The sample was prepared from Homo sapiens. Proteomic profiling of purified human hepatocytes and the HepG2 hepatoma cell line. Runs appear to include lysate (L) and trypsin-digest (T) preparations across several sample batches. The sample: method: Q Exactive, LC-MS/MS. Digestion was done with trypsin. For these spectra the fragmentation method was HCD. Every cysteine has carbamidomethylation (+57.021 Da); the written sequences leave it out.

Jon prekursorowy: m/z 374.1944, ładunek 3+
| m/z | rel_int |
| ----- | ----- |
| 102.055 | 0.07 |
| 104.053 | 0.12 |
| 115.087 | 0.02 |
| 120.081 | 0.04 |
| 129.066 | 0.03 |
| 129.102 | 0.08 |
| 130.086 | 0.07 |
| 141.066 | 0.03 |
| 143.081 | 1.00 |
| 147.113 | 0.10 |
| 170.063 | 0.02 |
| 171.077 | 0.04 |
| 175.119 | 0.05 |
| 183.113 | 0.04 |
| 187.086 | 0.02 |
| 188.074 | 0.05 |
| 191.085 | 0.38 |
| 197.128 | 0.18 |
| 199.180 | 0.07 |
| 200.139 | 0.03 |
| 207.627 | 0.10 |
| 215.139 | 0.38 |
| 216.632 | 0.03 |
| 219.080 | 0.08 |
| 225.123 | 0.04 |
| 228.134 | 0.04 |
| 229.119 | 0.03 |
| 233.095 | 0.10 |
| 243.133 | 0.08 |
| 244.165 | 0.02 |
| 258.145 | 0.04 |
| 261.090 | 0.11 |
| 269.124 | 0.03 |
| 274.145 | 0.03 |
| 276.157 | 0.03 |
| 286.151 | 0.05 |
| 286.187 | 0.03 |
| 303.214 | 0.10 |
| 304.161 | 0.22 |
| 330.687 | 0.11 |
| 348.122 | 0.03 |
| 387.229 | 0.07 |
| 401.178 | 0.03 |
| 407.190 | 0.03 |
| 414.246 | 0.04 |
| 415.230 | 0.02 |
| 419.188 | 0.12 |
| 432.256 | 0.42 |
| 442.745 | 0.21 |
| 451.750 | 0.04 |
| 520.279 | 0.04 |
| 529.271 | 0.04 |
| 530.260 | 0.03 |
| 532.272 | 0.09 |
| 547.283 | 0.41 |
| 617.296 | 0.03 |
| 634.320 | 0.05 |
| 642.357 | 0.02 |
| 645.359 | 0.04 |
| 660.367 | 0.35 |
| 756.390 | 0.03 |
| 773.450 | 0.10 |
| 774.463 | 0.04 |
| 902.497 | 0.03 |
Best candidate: SMELLDERK
Chance of being right: 99%
PTMs: none | Molecular formula: C46H81N13O17S | Theoretical neutral mass: 1119.5594 Da | Precursor error: +1.7 ppm | Bond coverage: 7 of 8 | From protein: Phospholipid-transporting ATPase ABCA1 (ABCA1, O95477) | Order not fixed by the main ion series: S1-M2
Ions assigned: y1 at 147.113 | y2 at 303.214 | y3 at 432.256 | y3(2+) at 216.632 | y4 at 547.283 | y4(2+) at 274.145 | y5 at 660.367 | y5(2+) at 330.687 | y6 at 773.450 | y6(2+) at 387.229 | y7 at 902.497 | y7(2+) at 451.750 | b2 at 219.080 | b3 at 348.122 | y1-18 at 129.102 | y1-17 at 130.086 | y2-17 at 286.187 | y3-18 at 414.246 | y3-17 at 415.230 | y3-18(2+) at 207.627 | y4-18 at 529.271 | y4-17 at 530.260 | y5-18 at 642.357 | y7-18(2+) at 442.745 | a2 at 191.085 | internal EL-28 at 215.139 | internal EL-18 at 225.123 | internal LD at 229.119 | internal ME-28 at 233.095 | internal EL at 243.133 | internal ME at 261.090 | internal ER at 286.151 | internal DER at 401.178 | imm(E) at 102.055 | imm(M) at 104.053